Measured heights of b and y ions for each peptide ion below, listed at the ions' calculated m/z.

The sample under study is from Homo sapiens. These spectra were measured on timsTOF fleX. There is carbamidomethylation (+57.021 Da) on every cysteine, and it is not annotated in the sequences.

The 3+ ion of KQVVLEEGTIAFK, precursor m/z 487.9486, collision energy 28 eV
697.424 43 b_6
826.467 67 b_7
883.488 24 b_8
894.457 100 y_8
984.536 43 b_9
1097.620 59 b_10

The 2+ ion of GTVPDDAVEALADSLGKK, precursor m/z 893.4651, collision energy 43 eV
656.289 89 b_7
831.493 82 y_8
902.531 71 y_9
955.437 56 b_10
1031.573 100 y_10
1130.642 75 y_11

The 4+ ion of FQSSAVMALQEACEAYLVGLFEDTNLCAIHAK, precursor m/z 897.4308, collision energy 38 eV
450.198 58 b_4
751.344 78 b_7
844.427 58 y_15²⁺
900.969 34 y_16²⁺
935.466 62 b_9
982.501 100 y_17²⁺
1018.020 71 y_18²⁺
1027.535 48 y_9
1063.524 52 b_10
1082.541 46 y_19²⁺
1142.562 27 y_10
1162.556 27 y_20²⁺
1192.567 36 b_11
1198.075 55 y_21²⁺
1263.604 11 b_12

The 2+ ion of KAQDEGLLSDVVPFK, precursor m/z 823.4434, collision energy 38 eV
855.457 16 b_8
904.514 54 y_8
1017.598 31 y_9
1057.516 100 b_10
1074.619 28 y_10
1156.584 47 b_11

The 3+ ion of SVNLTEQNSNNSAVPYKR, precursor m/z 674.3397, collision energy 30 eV
804.392 87 y_14²⁺
860.934 68 y_15²⁺
886.427 100 b_8
917.956 97 y_16²⁺
934.510 34 y_8